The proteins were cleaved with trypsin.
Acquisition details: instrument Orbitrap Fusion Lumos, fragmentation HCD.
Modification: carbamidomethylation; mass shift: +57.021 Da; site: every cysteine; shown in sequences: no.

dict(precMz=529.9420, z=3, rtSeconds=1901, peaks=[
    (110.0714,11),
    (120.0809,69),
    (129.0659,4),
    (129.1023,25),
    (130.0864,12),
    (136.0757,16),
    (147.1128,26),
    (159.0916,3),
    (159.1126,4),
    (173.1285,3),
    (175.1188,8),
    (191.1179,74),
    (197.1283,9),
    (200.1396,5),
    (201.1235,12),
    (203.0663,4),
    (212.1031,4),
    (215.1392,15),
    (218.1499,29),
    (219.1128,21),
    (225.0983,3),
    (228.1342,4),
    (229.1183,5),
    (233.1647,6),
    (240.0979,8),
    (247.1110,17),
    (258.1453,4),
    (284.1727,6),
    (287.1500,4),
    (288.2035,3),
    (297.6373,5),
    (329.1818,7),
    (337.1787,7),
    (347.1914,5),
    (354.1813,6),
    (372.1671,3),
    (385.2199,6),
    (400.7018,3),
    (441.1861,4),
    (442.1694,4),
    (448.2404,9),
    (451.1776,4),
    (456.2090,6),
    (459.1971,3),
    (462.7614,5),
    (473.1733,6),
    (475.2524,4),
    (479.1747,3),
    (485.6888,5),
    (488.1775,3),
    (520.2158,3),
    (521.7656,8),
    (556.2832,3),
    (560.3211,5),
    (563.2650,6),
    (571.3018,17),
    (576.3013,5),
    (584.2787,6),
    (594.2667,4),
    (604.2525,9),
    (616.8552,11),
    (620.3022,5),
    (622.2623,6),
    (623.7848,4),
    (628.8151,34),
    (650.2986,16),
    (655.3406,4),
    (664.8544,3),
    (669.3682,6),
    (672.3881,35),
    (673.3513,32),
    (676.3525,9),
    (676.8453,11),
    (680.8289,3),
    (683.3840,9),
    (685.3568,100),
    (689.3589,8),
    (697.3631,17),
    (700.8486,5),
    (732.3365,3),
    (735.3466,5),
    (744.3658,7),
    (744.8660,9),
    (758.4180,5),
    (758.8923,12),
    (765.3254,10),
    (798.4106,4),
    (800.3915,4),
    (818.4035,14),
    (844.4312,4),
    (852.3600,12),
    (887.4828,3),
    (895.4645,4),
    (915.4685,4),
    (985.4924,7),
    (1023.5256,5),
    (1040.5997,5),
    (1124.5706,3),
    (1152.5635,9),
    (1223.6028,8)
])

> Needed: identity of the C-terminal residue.
Lysine, symbol K.

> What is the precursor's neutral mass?
Neutral mass = 3 × (m/z − 1.00728) = 1586.804 Da.

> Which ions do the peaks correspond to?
{"147.11": "y1 +K", "218.15": "y2 +A", "347.19": "y3 +E", "475.25": "y4 +Q", "576.30": "y5 +T", "673.35": "y6 +P", "337.18": "y6^2", "985.49": "y9 +PSQ", "571.30": "y10^2 +R", "628.82": "y11^2 +D", "685.36": "y12^2 +L", "758.89": "y13^2 +F", "219.11": "b2 +AF", "915.47": "b8", "129.10": "y1-18", "130.09": "y1-17", "200.14": "y2-18", "201.12": "y2-17", "329.18": "y3-18", "655.34": "y6-18", "1124.57": "y10-17", "620.30": "y11-17^2", "676.35": "y12-18^2", "191.12": "a2", "229.12": "int. LD", "385.22": "int. LDR", "456.21": "int. PTQE", "120.08": "immonium F"}

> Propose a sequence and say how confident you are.
AFLDRPSQPTQEAK - very high

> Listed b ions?
b2 and b8.

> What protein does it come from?
Thioredoxin-interacting protein (Txnip, Q8BG60), residues 128 to 141.

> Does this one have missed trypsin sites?
None present.

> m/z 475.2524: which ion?
Identity of m/z 475.2524: y4 - the last 4 residues (QEAK), charge 1+.